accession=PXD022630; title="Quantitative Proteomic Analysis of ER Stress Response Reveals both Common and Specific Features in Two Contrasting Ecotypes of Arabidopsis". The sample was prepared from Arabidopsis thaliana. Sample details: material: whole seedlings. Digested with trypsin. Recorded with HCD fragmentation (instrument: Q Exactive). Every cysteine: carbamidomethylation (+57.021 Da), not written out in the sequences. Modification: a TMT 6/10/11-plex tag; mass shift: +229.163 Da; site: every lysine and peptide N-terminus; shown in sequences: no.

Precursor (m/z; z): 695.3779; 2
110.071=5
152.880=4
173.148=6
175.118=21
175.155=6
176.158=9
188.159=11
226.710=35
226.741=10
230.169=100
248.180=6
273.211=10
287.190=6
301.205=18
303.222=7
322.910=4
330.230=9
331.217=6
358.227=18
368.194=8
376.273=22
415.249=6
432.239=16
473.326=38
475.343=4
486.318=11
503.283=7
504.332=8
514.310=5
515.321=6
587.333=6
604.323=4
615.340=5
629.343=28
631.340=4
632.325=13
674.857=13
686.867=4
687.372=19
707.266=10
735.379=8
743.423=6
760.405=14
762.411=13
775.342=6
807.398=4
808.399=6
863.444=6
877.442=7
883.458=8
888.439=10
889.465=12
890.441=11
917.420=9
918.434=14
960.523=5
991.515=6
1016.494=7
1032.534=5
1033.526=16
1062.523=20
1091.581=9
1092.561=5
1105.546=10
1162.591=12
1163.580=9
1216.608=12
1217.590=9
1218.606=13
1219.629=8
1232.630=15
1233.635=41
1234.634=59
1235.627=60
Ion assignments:
mz,ion
230.17,cleaved tag
330.23,a1
358.23,b1
376.27,y1
415.25,b2
473.33,y2
486.32,a3
514.31,b3
629.34,b4
686.87,prec-NH3++
917.42,b6
1032.53,y7
Candidate: QGVDCQPK, very high
Cleavages seen: 6 of 7 | Stretches of unproven order: C5-Q6